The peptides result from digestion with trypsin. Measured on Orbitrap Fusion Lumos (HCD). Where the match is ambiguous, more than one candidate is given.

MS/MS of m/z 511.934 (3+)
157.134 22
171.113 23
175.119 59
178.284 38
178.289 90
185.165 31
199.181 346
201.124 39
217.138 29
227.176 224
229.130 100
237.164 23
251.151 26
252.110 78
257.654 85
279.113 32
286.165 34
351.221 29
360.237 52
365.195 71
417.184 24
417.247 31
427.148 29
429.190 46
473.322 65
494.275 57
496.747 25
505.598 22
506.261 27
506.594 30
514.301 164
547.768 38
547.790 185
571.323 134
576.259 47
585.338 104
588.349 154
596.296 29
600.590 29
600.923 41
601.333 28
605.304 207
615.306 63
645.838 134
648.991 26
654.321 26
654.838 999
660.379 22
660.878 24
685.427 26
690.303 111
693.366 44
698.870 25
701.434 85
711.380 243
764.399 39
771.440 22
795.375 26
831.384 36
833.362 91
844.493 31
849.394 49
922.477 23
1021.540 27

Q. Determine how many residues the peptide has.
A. It contains 13 residues.

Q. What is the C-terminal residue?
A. Arginine (R)

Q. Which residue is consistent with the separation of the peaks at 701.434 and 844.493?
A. That is a gap of 143.059, so it matches glutamate (E) with methylation (residue mass 143.058).

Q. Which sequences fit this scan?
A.
#1 HGYAFNE[+14.0157]LDLGKR, probability 0.90

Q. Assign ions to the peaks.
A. 175.119 [y1] | 237.164 [y4^2] | 286.165 [y5-NH3^2] | 351.221 [y6^2] | 360.237 [y3] | 417.184 [b7^2] | 429.190 [b4] | 473.322 [y4] | 506.261 [precursor-NH3^3] | 506.594 [precursor-NH3^3 isotope] | 571.323 [y5-NH3] | 576.259 [b5] | 588.349 [y5] | 690.303 [b6] | 698.870 [y12^2] | 701.434 [y6] | 833.362 [b7] | 844.493 [y7]

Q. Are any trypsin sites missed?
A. 1 (after K12).

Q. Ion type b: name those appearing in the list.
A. b4, b5, b6 and b7.

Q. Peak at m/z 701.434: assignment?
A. The ion y6 gives the peak at m/z 701.434; it corresponds to the last 6 residues (LDLGKR), charge 1+.

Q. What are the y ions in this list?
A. y1, y3, y4, y5, y6, y7 and y12.